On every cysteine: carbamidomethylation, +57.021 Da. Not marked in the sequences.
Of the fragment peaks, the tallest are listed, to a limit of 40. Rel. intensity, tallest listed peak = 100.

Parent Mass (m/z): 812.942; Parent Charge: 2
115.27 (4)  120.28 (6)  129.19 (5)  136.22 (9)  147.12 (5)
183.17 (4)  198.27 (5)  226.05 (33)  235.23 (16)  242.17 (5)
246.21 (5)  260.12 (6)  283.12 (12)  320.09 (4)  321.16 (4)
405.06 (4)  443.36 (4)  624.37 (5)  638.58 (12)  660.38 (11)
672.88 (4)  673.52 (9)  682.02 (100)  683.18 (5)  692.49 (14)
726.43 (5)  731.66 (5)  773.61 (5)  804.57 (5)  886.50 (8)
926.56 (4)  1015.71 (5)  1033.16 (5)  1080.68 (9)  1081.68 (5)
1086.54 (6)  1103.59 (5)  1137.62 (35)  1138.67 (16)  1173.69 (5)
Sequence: YVPQGPGSIFTFALK, very strong
Mods: none; Share of listed intensity explained: 53%; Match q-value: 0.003; Residues whose order the peaks leave open: P3-Q4, P6-G7, S8-I9, F10-A13
Peak assignments:
m/z 682.02: y(13) 2+
m/z 1137.62: y(11)
m/z 235.23: a(2)
m/z 1138.67: y(11) isotope
m/z 1080.68: y(10)
m/z 260.12: y(2)
m/z 624.37: b(6)-H2O
m/z 242.17: y(2)-H2O
m/z 1081.68: y(10) isotope
m/z 726.43: y(6)
m/z 147.12: y(1)
m/z 129.19: y(1)-H2O
m/z 731.66: y(14) 2+
m/z 926.56: y(8)

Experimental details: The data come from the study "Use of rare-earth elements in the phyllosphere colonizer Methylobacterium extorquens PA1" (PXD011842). The sample analysed here came from Methylorubrum extorquens PA1. Conditions of this sample: strain: PA1; material: bacterial cells. The peptides come from proteins digested with trypsin. Tandem mass spectra were obtained on Orbitrap Fusion by means of HCD fragmentation. Fragment tolerance: 0.5 m/z.